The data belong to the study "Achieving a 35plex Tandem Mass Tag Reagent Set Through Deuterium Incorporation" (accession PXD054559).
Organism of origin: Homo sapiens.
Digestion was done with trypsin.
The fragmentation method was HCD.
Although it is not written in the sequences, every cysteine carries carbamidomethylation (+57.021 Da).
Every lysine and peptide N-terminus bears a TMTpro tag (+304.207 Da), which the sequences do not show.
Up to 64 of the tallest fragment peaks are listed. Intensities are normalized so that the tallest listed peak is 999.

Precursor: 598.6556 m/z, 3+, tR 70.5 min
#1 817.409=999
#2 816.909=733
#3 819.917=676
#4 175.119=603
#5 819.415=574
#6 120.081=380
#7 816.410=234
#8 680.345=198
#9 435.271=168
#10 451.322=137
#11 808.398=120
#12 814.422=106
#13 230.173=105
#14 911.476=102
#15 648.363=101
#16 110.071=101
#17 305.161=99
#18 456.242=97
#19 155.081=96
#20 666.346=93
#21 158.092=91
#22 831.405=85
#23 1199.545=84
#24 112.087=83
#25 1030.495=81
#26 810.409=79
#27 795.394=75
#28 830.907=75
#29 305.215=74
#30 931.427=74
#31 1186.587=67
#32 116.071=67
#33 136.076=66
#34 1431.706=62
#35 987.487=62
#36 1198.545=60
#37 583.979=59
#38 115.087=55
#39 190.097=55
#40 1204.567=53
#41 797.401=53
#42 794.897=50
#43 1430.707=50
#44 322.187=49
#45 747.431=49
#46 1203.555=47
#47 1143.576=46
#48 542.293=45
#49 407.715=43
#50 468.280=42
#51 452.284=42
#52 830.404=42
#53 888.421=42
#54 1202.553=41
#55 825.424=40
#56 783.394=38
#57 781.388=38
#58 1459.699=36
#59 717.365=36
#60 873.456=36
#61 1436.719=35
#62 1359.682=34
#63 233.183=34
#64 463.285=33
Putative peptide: GTQGVVTNFEIFR plus a sodium ion in place of a proton (+21.982 Da), site not determined
Confidence: 90%
Neutral mass: 1792.945 Da
Fragment annotation: 175.119 = y1 | 322.187 = y2 | 435.271 = y3 | 463.285 = b2 | 648.363 = b4 | 747.431 = b5 | 1359.682 = b10 | 158.092 = y1-NH3 | 305.161 = y2-NH3 | 931.427 = y7-NH3 | 1030.495 = y8-NH3 | 1186.587 = y10-NH3 | 112.087 = immonium R-NH3 | 120.081 = immonium F | 305.215 = intact tag